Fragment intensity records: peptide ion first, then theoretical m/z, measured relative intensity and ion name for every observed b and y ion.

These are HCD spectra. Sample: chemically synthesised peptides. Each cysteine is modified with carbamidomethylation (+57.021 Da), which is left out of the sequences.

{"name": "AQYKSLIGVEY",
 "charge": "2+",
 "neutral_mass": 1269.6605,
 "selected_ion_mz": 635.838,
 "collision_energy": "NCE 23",
 "data": [[182.0812,44,"y1"],[200.1030,33,"b2"],[311.1237,48,"y2"],[363.1663,8,"b3"],[410.1922,3,"y3"],[431.2451,9,"b8 2+"],[467.2137,13,"y4"],[480.7793,32,"b9 2+"],[491.2613,3,"b4"],[536.2897,5,"y9 2+"],[545.3006,42,"b10 2+"],[578.2933,2,"b5"],[580.2977,9,"y5"],[691.3774,13,"b6"],[780.4138,3,"y7"],[804.4614,50,"b7"],[861.4828,36,"b8"],[908.5088,8,"y8"],[960.5513,100,"b9"],[1071.5721,42,"y9"],[1089.5939,38,"b10"]]}

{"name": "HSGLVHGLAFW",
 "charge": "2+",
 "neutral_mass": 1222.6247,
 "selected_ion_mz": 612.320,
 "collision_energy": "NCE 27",
 "data": [[205.0972,25,"y1"],[225.0982,11,"b2"],[316.1692,4,"b6 2+"],[344.6799,18,"b7 2+"],[352.1656,30,"y2"],[395.2037,3,"b4"],[401.2219,30,"b8 2+"],[423.2027,3,"y3"],[436.7405,100,"b9 2+"],[494.2722,12,"b5"],[510.2747,45,"b10 2+"],[593.3082,2,"y5"],[631.3311,11,"b6"],[688.3525,4,"b7"],[730.3671,8,"y6"],[801.4366,12,"b8"],[829.4355,2,"y7"],[872.4737,31,"b9"],[999.5411,8,"y9"],[1019.5421,14,"b10"],[1086.5731,14,"y10"]]}

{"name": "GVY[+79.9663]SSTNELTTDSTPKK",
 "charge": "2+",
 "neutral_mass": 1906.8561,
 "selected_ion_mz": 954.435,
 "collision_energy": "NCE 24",
 "data": [[147.1128,8,"y1"],[372.2605,64,"y3"],[400.1268,61,"b3"],[473.3082,9,"y4"],[487.1588,30,"b4"],[560.3402,42,"y5"],[675.3672,11,"y6"],[776.4149,50,"y7"],[789.2815,9,"b7"],[876.3904,100,"y15 2+"],[877.4625,65,"y8"],[918.3241,14,"b8"],[990.5466,49,"y9"],[1031.4081,29,"b9"],[1119.5892,28,"y10"],[1233.6321,29,"y11"],[1334.6798,35,"y12"],[1421.7118,37,"y13"],[1508.7439,33,"y14"],[1536.6101,10,"b14"]]}

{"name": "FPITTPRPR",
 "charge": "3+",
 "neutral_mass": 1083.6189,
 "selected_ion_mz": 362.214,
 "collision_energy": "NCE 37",
 "data": [[175.1190,18,"y1"],[245.1284,3,"b2"],[263.1664,39,"y4 2+"],[272.1717,35,"y2"],[313.6903,15,"y5 2+"],[364.2141,73,"y6 2+"],[420.7561,100,"y7 2+"],[428.2728,3,"y3"],[469.2825,16,"y8 2+"],[525.3256,40,"y4"],[626.3733,14,"y5"],[727.4210,34,"y6"],[840.5050,7,"y7"]]}

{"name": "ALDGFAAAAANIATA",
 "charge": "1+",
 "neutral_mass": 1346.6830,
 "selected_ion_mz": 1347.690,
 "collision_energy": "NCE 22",
 "data": [[575.2824,3,"b6"],[631.3409,5,"y7"],[646.3195,5,"b7"],[702.3781,8,"y8"],[717.3566,20,"b8"],[773.4152,5,"y9"],[788.3937,25,"b9"],[859.4308,30,"b10"],[973.4738,29,"b11"],[1086.5579,100,"b12"],[1157.5950,35,"b13"],[1258.6426,29,"b14"]]}

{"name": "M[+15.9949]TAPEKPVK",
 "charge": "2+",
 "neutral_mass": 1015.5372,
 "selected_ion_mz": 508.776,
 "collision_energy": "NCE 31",
 "data": [[147.1128,17,"y1"],[249.0903,61,"b2"],[320.1275,16,"b3"],[343.2340,32,"y3"],[349.2158,18,"y6 2+"],[384.7343,7,"y7 2+"],[471.3289,12,"y4"],[697.4243,100,"y6"],[768.4614,41,"y7"],[869.5091,12,"y8"]]}

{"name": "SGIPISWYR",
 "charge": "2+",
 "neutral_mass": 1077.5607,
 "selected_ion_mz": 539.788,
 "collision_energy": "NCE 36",
 "data": [[145.0608,3,"b2"],[175.1190,7,"y1"],[258.1448,3,"b3"],[338.1823,4,"y2"],[411.2189,15,"y6 2+"],[524.2616,6,"y3"],[611.2936,78,"y4"],[724.3777,28,"y5"],[821.4304,100,"y6"]]}

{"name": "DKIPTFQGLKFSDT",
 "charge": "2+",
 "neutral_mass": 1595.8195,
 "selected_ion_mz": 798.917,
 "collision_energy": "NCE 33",
 "data": [[120.0655,3,"y1"],[235.0925,5,"y2"],[244.1292,100,"b2"],[322.1245,2,"y3"],[357.2133,97,"b3"],[469.1929,4,"y4"],[555.3137,2,"b5"],[597.2878,23,"y5"],[620.8140,19,"y11 2+"],[638.3585,1,"b11 2+"],[677.3561,4,"y12 2+"],[702.3821,2,"b6"],[710.3719,4,"y6"],[739.3879,2,"b13 2+"],[741.4036,2,"y13 2+"],[767.3934,19,"y7"],[830.4407,2,"b7"],[895.4520,4,"y8"],[1000.5462,3,"b9"],[1042.5204,11,"y9"],[1128.6411,2,"b10"],[1143.5681,6,"y10"],[1240.6208,67,"y11"],[1353.7048,3,"y12"]]}

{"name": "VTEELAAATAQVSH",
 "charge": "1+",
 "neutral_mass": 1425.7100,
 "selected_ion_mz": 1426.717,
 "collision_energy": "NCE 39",
 "data": [[156.0768,100,"y1"],[201.1234,23,"b2"],[243.1088,99,"y2"],[330.1660,21,"b3"],[342.1772,30,"y3"],[459.2086,44,"b4"],[470.2358,7,"y4"],[541.2729,13,"y5"],[572.2926,18,"b5"],[642.3206,8,"y6"],[643.3297,20,"b6"],[714.3668,18,"b7"],[785.4039,6,"b8"]]}

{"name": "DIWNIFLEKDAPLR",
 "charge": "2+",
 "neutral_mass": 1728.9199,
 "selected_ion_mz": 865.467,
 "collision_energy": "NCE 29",
 "data": [[175.1190,7,"y1"],[229.1183,8,"b2"],[385.2558,13,"y3"],[456.2929,51,"y4"],[529.2405,38,"b4"],[571.3198,12,"y5"],[642.3246,19,"b5"],[658.3721,12,"y11 2+"],[699.4148,22,"y6"],[751.4117,60,"y12 2+"],[807.9537,9,"y13 2+"],[828.4574,34,"y7"],[941.5414,39,"y8"],[1088.6099,100,"y9"],[1201.6940,23,"y10"],[1274.6416,20,"b10"],[1315.7368,28,"y11"]]}

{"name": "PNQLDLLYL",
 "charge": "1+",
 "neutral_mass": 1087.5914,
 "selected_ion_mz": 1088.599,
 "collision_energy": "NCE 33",
 "data": [[212.1030,28,"b2"],[295.1652,2,"y2"],[340.1616,100,"b3"],[453.2456,45,"b4"],[568.2725,96,"b5"],[681.3566,43,"b6"],[794.4407,17,"b7"],[957.5040,4,"b8"]]}

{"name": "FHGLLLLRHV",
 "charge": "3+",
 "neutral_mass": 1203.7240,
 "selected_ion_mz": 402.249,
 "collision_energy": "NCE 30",
 "data": [[118.0863,17,"y1"],[255.1452,16,"y2"],[262.6688,8,"y4 2+"],[285.1346,67,"b2"],[319.2108,12,"y5 2+"],[342.1561,20,"b3"],[375.7529,19,"y6 2+"],[411.2463,29,"y3"],[432.2949,3,"y7 2+"],[455.2401,24,"b4"],[460.8056,27,"y8 2+"],[475.8004,8,"b8 2+"],[524.3303,100,"y4"],[529.3351,25,"y9 2+"],[544.3298,4,"b9 2+"],[568.3242,24,"b5"],[637.4144,60,"y5"],[681.4083,7,"b6"],[750.4985,26,"y6"],[863.5825,5,"y7"],[920.6040,10,"y8"],[950.5934,3,"b8"]]}

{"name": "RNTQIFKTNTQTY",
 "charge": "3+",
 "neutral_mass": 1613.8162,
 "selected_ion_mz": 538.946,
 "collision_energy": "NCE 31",
 "data": [[182.0812,100,"y1"],[250.6324,9,"b4 2+"],[271.1513,4,"b2"],[283.1288,71,"y2"],[307.1745,2,"b5 2+"],[372.1990,9,"b3"],[495.2800,3,"b8 2+"],[500.2576,67,"b4"],[552.3015,18,"b9 2+"],[602.8253,23,"b10 2+"],[613.3416,70,"b5"],[666.8546,21,"b11 2+"],[717.3784,8,"b12 2+"],[760.4100,57,"b6"],[855.4207,2,"y7"],[888.5050,9,"b7"],[989.5527,3,"b8"],[1002.4891,4,"y8"]]}

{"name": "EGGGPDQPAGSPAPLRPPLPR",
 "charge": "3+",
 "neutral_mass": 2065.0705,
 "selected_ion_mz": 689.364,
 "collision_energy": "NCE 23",
 "data": [[398.1670,1,"b5"],[473.3033,2,"y8 2+"],[513.1940,2,"b6"],[557.3482,7,"y10 2+"],[600.8642,3,"y11 2+"],[629.3749,9,"y12 2+"],[641.2526,4,"b7"],[664.8935,4,"y13 2+"],[713.4199,100,"y14 2+"],[777.4492,7,"y15 2+"],[834.9626,2,"y16 2+"],[883.4890,5,"y17 2+"]]}